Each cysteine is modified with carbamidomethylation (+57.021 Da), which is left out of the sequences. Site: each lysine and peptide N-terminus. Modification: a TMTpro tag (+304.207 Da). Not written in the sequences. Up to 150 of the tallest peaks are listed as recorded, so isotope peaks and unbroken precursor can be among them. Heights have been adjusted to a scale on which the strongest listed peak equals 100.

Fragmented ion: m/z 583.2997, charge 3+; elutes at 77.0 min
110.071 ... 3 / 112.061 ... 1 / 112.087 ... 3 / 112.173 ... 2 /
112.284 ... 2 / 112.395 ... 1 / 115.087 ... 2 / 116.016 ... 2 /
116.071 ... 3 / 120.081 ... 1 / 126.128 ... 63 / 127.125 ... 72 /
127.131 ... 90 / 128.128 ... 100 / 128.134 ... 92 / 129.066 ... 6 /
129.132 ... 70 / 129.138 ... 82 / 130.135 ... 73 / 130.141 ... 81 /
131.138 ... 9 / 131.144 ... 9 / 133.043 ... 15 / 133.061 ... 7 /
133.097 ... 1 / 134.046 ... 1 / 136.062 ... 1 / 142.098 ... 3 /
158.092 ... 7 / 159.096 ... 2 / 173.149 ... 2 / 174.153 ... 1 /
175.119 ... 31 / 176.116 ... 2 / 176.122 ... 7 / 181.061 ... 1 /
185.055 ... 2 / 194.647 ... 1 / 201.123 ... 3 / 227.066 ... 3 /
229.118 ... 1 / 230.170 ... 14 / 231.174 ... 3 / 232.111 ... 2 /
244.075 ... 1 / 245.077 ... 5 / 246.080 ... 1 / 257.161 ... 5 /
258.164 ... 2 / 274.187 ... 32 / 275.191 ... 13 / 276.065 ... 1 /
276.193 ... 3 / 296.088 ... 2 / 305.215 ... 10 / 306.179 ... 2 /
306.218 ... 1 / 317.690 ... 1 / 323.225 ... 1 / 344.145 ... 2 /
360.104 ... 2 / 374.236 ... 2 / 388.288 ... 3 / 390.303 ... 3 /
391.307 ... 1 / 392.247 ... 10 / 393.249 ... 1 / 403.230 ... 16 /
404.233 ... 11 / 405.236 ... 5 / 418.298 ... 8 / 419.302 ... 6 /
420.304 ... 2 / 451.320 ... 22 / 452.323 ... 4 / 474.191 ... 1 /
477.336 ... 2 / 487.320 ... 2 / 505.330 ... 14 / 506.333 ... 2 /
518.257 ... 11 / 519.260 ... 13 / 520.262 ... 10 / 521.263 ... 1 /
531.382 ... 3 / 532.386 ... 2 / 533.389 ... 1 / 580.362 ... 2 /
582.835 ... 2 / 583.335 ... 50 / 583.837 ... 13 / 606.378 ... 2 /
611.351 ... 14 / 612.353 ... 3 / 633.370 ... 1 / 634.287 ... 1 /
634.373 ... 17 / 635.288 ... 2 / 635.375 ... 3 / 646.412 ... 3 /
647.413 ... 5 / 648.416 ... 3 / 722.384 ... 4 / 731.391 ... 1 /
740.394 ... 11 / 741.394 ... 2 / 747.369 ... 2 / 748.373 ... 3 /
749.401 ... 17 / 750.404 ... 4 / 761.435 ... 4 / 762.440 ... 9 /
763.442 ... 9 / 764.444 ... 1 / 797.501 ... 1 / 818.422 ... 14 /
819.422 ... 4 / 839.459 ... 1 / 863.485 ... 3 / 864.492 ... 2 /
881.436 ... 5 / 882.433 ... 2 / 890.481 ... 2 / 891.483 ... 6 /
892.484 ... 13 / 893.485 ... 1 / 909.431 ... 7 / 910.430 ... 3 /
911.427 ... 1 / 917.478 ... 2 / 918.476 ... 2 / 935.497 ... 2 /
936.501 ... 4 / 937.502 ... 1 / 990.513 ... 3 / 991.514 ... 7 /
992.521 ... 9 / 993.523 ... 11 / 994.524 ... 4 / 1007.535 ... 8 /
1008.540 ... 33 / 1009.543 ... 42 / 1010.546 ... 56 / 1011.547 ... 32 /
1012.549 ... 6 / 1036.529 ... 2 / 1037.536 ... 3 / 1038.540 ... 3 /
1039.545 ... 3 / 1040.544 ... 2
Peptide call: SLEDCVECK 99%
Molecular formula: C60[13C]14H124N14[15N]4O25S2
Error: -0.3 ppm
Bonds covered: 8 of 8
Observed mass: 1746.877 Da
Order taken from the database: none
Peak assignments:
126.128 tag reporter
127.125 tag reporter
127.131 tag reporter
128.128 tag reporter
128.134 tag reporter
129.132 tag reporter
129.138 tag reporter
130.135 tag reporter
130.141 tag reporter
131.138 tag reporter
131.144 tag reporter
133.043 Imm-C(cam)
134.046 Imm-C(cam)+i
305.215 whole tag
306.179 y2²⁺
306.218 whole tag+i
392.247 b1
393.249 b1+i
451.320 y1
452.323 y1+i
477.336 a2
487.320 b2-H2O
505.330 b2
506.333 b2+i
606.378 a3
611.351 y2
612.353 y2+i
634.373 b3
635.375 b3+i
722.384 y3-H2O
731.391 b4-H2O
740.394 y3
741.394 y3+i
749.401 b4
750.404 b4+i
839.459 y4
881.436 a5
882.433 a5+i
909.431 b5
910.430 b5+i
911.427 b5+2i
Likely interfering peptide: LIDDEVR [z=2] - y1 175.119, y2 274.187, y3 403.230, y4 518.257, b2 531.382, b3 646.412, b4 761.435, b5 890.481

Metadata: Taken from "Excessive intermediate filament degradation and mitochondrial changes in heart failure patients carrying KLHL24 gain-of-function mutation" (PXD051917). Sample organism: Homo sapiens. Proteolysis: trypsin. Tandem mass spectra were obtained on Orbitrap Exploris 480 by means of HCD fragmentation.